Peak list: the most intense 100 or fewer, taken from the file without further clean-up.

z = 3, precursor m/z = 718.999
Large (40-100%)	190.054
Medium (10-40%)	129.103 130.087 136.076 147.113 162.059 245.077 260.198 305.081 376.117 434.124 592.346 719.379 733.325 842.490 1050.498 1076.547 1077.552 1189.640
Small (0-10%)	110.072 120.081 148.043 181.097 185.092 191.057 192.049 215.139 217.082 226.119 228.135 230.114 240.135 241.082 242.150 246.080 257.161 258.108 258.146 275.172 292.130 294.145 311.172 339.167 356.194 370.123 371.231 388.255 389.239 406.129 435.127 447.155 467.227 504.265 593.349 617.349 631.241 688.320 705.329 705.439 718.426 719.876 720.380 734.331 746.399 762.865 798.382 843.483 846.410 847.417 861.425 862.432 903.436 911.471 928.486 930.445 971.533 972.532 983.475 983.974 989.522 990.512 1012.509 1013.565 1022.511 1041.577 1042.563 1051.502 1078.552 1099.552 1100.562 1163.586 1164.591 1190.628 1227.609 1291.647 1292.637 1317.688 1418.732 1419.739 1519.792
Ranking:
  [+42.0106]-M[+15.9949]DEMATTQISKDELDELK, 0.99
Chemical formula: C88H147N21O37S2 | Calculated mass: 2153.9708 Da | Organism: Homo sapiens | Measured neutral mass: 2153.975 Da
Explained peaks: b1 (190.054); DE internal (245.077); y1 (147.113); y1-H2O (129.103); y9 (1076.547); b2 (305.081); y2 (260.198); b3 (434.124); a1 (162.059); y1-NH3 (130.087); y10 (1189.640); DEM internal (376.117); y9 13C (1077.552); y7 (861.425); b1 13C (191.057); y17++ 13C (983.974); y3 (389.239); DE-CO internal (217.082); y12 (1418.732); y3-H2O (371.231); QI internal (242.150); DEMA internal (447.155); y4 (504.265); y7 13C (862.432); y8 (989.522); TQ internal (230.114); y6 (746.399); b2-CH4SO (241.082); b3-CH4SO (370.123); y11 (1317.688); y5 (617.349); b3 13C (435.127); y12 13C (1419.739); y17++ (983.475); DE internal 13C (246.080); a3 (406.129); y13 (1519.792); y9 13C2 (1078.552)

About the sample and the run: Taxonomy: Homo sapiens. Sample details: strain: HEK293T; material: cells; method: Q Exactive, data-dependent MS/MS. Enzymatic digestion was performed using trypsin. Fragmentation used: HCD.